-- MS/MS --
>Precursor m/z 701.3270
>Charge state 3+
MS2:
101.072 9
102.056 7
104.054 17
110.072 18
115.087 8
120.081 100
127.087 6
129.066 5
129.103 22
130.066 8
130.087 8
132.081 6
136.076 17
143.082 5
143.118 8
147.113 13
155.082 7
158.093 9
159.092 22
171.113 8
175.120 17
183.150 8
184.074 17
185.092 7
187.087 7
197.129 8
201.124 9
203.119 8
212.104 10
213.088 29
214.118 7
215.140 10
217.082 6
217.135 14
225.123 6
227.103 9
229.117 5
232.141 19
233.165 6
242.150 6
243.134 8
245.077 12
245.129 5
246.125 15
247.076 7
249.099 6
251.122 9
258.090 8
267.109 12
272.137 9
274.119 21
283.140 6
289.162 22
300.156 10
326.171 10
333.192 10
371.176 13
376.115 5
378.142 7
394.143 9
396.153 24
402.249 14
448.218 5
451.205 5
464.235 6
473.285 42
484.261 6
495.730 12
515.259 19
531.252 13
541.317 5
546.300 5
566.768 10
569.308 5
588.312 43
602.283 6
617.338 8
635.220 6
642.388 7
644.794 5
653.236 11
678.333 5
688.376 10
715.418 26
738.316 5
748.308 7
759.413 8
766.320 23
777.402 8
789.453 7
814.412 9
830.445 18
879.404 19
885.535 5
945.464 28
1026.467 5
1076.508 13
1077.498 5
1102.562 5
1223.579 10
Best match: EHEPC[Carbamidomethyl]IIFMDEIDAIGGR (secure)
Mods: carbamidomethylation on C5
Chemical formula: C90H140N24O30S2
Calculated monoisotopic mass: 2100.9609 Da
Intensity explained: 55%
Protein: Proteasome 26S subunit (rpt-4, Q7S2J5)
Protein positions: 225-242
Precursor neutral mass: 2100.959 Da
Residues whose order the peaks leave open: E1-H2, P4-C5, E11-I12
Peaks accounted for: 102.056 a1 | 104.054 M immonium | 110.072 H immonium | 120.081 F immonium | 143.118 internal IG-CO | 158.093 y1-NH3 | 171.113 internal IG | 175.120 y1 | 201.124 internal ID-CO | 215.140 internal EI-CO | 217.082 internal DE-CO | 225.123 internal EI-H2O | 227.103 internal EP | 229.117 internal ID | 232.141 y2 | 242.150 internal AIG | 243.134 internal EI | 245.077 internal DE | 247.076 internal MD | 249.099 b2-H2O | 258.090 internal PC[Carbamidomethyl] | 267.109 b2 | 272.137 y3-NH3 | 289.162 y3 | 300.156 internal IDA | 371.176 internal PC[Carbamidomethyl]I | 378.142 b3-H2O | 394.143 internal FMD | 396.153 b3 | 402.249 y4 | 464.235 y9-H2O²⁺ | 473.285 y5 | 484.261 internal PC[Carbamidomethyl]II | 588.312 y6 | 635.220 b5-H2O | 653.236 b5 | 748.308 b6-H2O | 766.320 b6 | 830.445 y8 | 879.404 b7 | 945.464 y9 | 1026.467 b8 | 1076.508 y10 | 1223.579 y11

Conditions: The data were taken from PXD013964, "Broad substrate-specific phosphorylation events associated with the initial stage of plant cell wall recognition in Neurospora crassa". Source species: Neurospora crassa. Sample details: strain: FGSC 2489; genotype: wild type; medium: Vogel's salts, pre-grown on 2% sucrose; treatment: cellobiose; dose: 0.5%; time: 2 minute. Proteolysis: trypsin. Run on Q Exactive.